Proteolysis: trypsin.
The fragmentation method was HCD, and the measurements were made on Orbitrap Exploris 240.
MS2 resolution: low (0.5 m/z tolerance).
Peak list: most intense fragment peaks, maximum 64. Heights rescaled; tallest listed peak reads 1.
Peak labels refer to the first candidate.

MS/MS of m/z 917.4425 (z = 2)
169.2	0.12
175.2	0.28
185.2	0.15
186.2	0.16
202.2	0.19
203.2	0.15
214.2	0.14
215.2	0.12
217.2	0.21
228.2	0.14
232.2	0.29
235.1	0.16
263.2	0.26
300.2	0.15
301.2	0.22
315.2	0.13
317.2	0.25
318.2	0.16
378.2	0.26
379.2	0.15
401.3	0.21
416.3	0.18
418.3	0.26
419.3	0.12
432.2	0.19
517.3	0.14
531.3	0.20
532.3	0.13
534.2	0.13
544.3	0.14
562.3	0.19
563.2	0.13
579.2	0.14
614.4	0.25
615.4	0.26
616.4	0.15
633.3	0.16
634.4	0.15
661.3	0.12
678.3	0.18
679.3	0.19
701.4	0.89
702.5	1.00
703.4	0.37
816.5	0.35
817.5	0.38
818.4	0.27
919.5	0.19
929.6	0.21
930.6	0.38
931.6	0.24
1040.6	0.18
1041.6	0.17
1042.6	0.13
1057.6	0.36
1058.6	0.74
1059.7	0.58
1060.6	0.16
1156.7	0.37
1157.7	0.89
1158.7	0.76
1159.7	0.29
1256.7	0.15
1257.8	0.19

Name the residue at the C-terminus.
The residue is arginine (R).

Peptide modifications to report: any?
Negative.

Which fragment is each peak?
y_1 at 175.2, y_2 at 232.2, y_3 at 418.3, y_4 at 517.3, y_5 at 614.4, y_6 at 701.4, y_7 at 816.5, y_8 at 929.6, y_9 at 1057.6, y_10 at 1156.7, b_2 at 263.2, b_3 at 378.2, b_5 at 579.2, b_6 at 678.3, y_2-H2O at 214.2, y_3-NH3 at 401.3, y_9-NH3 at 1040.6, b_5-NH3 at 562.3, b_6-NH3 at 661.3, a_2 at 235.1

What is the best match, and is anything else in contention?
FDDSNVVQIDSPVWGR
Match confidence: 99%
Other contenders: n/a

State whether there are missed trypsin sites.
Zero.

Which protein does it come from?
Hexamerin 70b (Hex70b, Q6J4Q1), residues 623 to 638.

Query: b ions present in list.
b2, b3, b5 and b6.

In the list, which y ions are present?
y1, y2, y3, y4, y5, y6, y7, y8, y9 and y10.